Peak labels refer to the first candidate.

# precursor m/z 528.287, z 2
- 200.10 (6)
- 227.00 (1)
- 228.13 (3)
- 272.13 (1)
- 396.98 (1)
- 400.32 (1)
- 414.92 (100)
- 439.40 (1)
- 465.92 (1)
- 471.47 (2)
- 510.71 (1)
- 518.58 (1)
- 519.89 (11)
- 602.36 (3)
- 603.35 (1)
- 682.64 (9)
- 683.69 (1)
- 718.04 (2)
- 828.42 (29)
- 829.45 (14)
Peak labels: {"272.13": "y2 +PR", "602.36": "y5 +AMK", "828.42": "y7 +PE", "414.92": "y7++", "228.13": "b2 +NI", "200.10": "a2", "603.35": "y5 isotope", "829.45": "y7 isotope"}
First choice: NIPEAMKPR
Confidence: confident
Lower-ranked matches: -
Molecular formula: C45H78N14O13S | Order not shown by the fragments: N1-I2, P3-E4, A5-K7, P8-R9

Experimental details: Proteins were proteolysed with trypsin. Mass spectrometer: LTQ Orbitrap. Fragmentation method: CID. The fragment scans are low resolution (about ±0.5 m/z).